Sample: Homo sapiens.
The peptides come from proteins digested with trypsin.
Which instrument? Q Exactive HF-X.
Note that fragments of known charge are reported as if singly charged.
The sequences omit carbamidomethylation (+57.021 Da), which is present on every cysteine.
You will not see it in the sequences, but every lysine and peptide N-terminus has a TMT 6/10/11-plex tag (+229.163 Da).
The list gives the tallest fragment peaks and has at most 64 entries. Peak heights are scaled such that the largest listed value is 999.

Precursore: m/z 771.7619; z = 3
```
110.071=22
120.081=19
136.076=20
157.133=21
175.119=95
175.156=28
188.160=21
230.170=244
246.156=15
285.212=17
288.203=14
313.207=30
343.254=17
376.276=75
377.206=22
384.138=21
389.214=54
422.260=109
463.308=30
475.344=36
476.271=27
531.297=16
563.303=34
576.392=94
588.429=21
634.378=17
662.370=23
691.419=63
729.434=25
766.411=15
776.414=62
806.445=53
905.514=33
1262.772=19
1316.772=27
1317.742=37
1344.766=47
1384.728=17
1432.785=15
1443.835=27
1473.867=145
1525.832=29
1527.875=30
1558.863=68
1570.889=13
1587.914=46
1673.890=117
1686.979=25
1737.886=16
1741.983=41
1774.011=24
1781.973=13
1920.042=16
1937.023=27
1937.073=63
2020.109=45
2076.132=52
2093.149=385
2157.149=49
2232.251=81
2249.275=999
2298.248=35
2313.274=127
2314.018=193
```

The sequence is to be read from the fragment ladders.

Taking the precursor at m/z 771.7619 with its charge of 3+, we get a neutral mass of 2312.264 Da.

y ions in order from the C-terminus, measured from water plus a proton (19.018):
y1 376.276: +357.258 = K(+229.16)
y2 463.308: +87.032 = S
y3 576.392: +113.084 = L/I
y4 691.419: +115.027 = D
y5 806.445: +115.026 = D
y6 905.514: +99.069 = V
y7 1262.772: +357.258 = K(+229.16)
y9 1473.867: +211.095 = a gap, perhaps N + P
y10 1587.914: +114.047 = N
y11 1686.979: +99.065 = V
y12 1774.011: +87.032 = S
y13 1937.073: +163.062 = Y
MH+ exceeds the last y ion by 376.20, corresponding to M(+15.99) with the terminal +229.16

b ladder from the N-terminus, baseline proton = 1.007:
b1 377.206: +376.199 = M(+15.99) with the terminal +229.16
b ion 1737.886: +1360.680 = a gap of unknown composition
What is left from the last b ion to MH+ less water: 557.37 = a gap of unknown composition

Putting the steps together: M[Oxidation]YSVN[gap 211.095]KVDDLSK. This is not a full sequence. Any L could be I.

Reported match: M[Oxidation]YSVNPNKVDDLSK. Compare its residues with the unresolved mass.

211.095 = PN (calculated 211.096)
Calculated mass 2312.265 Da; observed 2312.264 Da.

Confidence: very strong
Peak labels: imm(Y) (136.076), tag ion (230.170), y1 (376.276), b1 (377.206), y2 (463.308), b2-CH4SO (476.271), b3-CH4SO (563.303), y3 (576.392), b4-CH4SO (662.370), y4 (691.419), b5-CH4SO (776.414), y5 (806.445), y6 (905.514), y7 (1262.772), b8-CH4SO (1344.766), b9-CH4SO (1443.835), y9 (1473.867), b10-CH4SO (1558.863), y10-NH3 (1570.889), y10 (1587.914), b11-CH4SO (1673.890), y11 (1686.979), b11 (1737.886), y12 (1774.011), y13-NH3 (1920.042), y13 (1937.073), p (2313.274)